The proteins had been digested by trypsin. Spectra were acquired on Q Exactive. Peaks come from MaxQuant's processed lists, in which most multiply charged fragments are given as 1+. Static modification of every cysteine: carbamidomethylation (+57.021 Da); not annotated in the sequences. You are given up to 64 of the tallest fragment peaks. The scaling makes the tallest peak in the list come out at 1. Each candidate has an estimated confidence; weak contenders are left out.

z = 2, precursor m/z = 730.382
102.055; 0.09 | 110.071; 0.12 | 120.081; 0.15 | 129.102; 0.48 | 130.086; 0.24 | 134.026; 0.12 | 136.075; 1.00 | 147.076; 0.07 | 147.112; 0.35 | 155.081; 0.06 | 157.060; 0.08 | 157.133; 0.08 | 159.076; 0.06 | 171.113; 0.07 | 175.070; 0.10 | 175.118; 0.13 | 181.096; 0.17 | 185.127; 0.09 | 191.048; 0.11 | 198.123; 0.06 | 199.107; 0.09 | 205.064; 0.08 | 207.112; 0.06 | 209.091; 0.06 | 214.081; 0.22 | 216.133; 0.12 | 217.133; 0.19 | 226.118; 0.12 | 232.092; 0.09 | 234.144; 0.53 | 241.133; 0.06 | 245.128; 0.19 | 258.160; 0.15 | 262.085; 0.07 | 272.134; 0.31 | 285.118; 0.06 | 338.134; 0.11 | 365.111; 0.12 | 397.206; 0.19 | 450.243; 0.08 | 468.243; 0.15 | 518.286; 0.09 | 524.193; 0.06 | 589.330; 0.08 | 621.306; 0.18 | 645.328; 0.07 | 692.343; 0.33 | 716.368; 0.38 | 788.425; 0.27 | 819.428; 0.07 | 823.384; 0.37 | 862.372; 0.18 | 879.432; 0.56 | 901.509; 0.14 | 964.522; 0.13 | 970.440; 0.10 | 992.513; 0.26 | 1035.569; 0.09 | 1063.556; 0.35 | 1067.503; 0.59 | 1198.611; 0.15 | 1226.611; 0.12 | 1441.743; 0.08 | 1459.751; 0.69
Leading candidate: RDPYLAYIAYSK - very strong
Molecular formula: C69H102N16O19 | Calculated mass: 1458.7507 Da | Intensity explained: 51% | Bond coverage: 8 of 11 | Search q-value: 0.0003 | Protein: Clathrin heavy chain (DASC09_028670, A0AAV5QLW8) | Residues: 924-935 | Measured neutral mass: 1458.749 Da
Labelled peaks: y1-18 (129.102); y1-17 (130.086); immonium Y (136.075); y1 (147.112); y2-18 (216.133); y2 (234.144); b2 (272.134); y3 (397.206); y4 (468.243); b5 (645.328); b6 (716.368); b7 (879.432); a8 (964.522); b8 (992.513); b9 (1063.556); a10 (1198.611); b10 (1226.611); parent (1459.751)